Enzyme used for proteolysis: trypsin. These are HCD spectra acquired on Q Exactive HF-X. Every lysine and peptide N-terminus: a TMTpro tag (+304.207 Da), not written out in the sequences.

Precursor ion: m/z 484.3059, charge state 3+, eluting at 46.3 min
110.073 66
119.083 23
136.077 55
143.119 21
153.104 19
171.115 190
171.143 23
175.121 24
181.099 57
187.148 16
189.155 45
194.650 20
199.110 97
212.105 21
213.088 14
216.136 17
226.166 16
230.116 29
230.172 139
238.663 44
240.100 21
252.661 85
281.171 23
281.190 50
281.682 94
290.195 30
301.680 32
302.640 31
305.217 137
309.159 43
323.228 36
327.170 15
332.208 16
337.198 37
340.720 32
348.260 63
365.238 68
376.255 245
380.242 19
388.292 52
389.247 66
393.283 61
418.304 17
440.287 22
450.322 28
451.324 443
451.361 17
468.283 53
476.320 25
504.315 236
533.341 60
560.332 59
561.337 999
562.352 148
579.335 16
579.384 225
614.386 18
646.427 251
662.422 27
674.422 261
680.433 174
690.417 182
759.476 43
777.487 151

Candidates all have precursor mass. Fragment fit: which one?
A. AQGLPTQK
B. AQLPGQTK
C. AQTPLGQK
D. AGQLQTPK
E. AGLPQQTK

Candidate A. Match counts for b and y ions: 12 for A, 6 for B, 6 for C, 7 for D and 5 for E.

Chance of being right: 0.99
Explained peaks:
m/z 451.32: y1
m/z 226.17: y1^2
m/z 579.38: y2
m/z 290.20: y2^2
m/z 680.43: y3
m/z 340.72: y3^2
m/z 777.49: y4
m/z 389.25: y4^2
m/z 376.26: b1
m/z 504.32: b2
m/z 561.34: b3
m/z 674.42: b4
m/z 562.35: y2-17
m/z 281.68: y2-17^2
m/z 662.42: y3-18
m/z 332.21: y3-17^2
m/z 759.48: y4-18
m/z 380.24: y4-18^2
m/z 348.26: a1
m/z 476.32: a2
m/z 533.34: a3
m/z 646.43: a4
m/z 143.12: int(GL-28)
m/z 171.12: int(GL)
m/z 181.10: int(PT-18)
m/z 199.11: int(PT)
m/z 212.11: int(TQ-18)
m/z 230.12: int(TQ)
m/z 309.16: int(PTQ-18)
m/z 327.17: int(PTQ)
m/z 305.22: intact tag